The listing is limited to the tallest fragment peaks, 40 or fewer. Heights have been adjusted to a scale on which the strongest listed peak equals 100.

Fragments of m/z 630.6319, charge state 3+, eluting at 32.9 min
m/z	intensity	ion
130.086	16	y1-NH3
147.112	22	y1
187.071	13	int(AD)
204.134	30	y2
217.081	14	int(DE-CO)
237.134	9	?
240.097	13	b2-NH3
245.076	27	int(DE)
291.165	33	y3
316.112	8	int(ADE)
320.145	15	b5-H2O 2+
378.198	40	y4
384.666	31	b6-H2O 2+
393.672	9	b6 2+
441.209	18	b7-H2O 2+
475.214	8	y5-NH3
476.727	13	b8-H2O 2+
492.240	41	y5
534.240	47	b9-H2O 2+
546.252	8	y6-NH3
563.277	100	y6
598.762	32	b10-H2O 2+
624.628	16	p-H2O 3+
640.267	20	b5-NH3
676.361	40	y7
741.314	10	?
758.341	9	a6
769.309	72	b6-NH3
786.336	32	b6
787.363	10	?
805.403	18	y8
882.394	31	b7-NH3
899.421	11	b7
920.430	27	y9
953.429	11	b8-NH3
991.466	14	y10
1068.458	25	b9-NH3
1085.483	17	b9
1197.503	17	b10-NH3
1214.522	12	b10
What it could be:
  QQERDELADEIANSSGK 99%
Mods: none; Precursor mass error: -1.3 ppm; Explained intensity: 97%; Protein's organism: Homo sapiens

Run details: Origin (species): Homo sapiens. Experimental condition: clinical group: rheumatoid arthritis; material: CD4+ T cells; method: LC-MS/MS Q Exactive. Fragmentation by HCD.